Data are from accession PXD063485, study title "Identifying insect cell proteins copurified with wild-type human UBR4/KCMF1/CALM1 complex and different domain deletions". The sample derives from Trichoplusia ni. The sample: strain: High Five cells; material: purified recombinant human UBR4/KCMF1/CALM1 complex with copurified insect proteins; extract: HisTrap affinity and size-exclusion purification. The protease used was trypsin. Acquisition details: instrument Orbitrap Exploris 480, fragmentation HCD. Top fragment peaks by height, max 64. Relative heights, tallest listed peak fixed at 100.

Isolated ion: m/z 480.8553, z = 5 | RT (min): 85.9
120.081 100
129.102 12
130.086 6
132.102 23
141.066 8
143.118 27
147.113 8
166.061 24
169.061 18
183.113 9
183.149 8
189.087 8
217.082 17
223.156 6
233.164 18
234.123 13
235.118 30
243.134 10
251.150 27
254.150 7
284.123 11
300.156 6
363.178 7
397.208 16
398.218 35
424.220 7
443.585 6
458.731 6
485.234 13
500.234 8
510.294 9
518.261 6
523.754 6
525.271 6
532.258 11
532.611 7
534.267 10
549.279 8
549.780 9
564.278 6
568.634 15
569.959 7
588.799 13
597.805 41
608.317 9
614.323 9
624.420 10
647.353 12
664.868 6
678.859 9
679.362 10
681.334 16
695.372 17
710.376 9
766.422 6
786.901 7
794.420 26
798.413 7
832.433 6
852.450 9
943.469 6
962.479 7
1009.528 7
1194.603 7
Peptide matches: {"EGLFIHPGELLPHQHPIHSEL": "99%"}
Formula: C111H166N30O30 | Error: +0.6 ppm | Protein's organism: Trichoplusia ni
Ion assignments:
120.081 100 immonium F
129.102 12 ?
130.086 6 ?
132.102 23 y(1)
141.066 8 ?
143.118 27 ?
147.113 8 ?
166.061 24 ?
169.061 18 b(2)-H2O
183.113 9 ?
183.149 8 ?
189.087 8 internal SE-CO
217.082 17 internal SE
223.156 6 internal IH-CO
233.164 18 ?
234.123 13 ?
235.118 30 internal HP
243.134 10 y(2)-H2O
251.150 27 internal IH
254.150 7 ?
284.123 11 internal PGE
300.156 6 b(3)
363.178 7 internal PHQ
397.208 16 internal PGEL
398.218 35 internal FIH
424.220 7 ?
443.585 6 ?
458.731 6 ?
485.234 13 y(4)
500.234 8 internal PHQH
510.294 9 internal PGELL
518.261 6 ?
523.754 6 ?
525.271 6 ?
532.258 11 ?
532.611 7 ?
534.267 10 ?
549.279 8 y(9)++
549.780 9 y(9)++ M+1
564.278 6 internal PIHSE
568.634 15 y(15)+++
569.959 7 ?
588.799 13 y(10)-H2O++
597.805 41 y(10)++
608.317 9 ?
614.323 9 y(16)+++
624.420 10 ?
647.353 12 ?
664.868 6 ?
678.859 9 ?
679.362 10 b(6)-H2O
681.334 16 ?
695.372 17 y(6)
710.376 9 internal PHQHPI
766.422 6 a(7)
786.901 7 ?
794.420 26 b(7)
798.413 7 ?
832.433 6 y(7)
852.450 9 y(15)++
943.469 6 y(8)-NH3
962.479 7 b(9)-H2O
1009.528 7 ?
1194.603 7 y(10)